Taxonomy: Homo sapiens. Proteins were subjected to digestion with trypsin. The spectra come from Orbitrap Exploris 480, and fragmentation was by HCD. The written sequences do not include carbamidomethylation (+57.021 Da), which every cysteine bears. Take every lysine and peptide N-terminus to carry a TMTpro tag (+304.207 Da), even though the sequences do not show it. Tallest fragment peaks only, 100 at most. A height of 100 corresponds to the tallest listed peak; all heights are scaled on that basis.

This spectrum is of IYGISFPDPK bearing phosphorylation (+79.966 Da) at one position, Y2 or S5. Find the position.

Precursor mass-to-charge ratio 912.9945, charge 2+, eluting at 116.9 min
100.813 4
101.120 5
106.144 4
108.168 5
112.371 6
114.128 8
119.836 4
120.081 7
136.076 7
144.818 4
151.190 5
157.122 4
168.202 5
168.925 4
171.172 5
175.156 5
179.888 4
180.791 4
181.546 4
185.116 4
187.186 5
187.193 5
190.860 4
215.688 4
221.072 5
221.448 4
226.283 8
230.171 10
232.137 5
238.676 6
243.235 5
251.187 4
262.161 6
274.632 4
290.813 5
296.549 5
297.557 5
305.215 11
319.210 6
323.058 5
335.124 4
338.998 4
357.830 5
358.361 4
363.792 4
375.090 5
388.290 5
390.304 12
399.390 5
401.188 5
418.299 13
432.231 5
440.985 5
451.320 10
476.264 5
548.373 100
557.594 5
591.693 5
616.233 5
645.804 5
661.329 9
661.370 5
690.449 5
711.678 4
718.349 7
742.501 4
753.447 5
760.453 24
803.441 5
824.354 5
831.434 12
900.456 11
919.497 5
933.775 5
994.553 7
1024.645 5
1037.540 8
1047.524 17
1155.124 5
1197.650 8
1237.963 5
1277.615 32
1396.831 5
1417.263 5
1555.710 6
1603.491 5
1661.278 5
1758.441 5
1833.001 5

Assigned site Y2: IY[Phospho]GISFPDPK. There is a fit between b2 at 661.329, b4 at 831.434 and y6 at 994.553 and Y2, and none between b2 at 661.329, b4 at 831.434 and y6 at 994.553 and S5.

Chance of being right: 0.99
Peak annotations: 451.320 y1, 548.373 y2, 760.453 y4, 994.553 y6, 418.299 b1, 661.329 b2, 718.349 b3, 831.434 b4, 1277.615 b8, 900.456 b5-H2O, 1047.524 b6-H2O, 390.304 a1, 803.441 a4, 120.081 imm F, 136.076 imm Y, 305.215 tag ion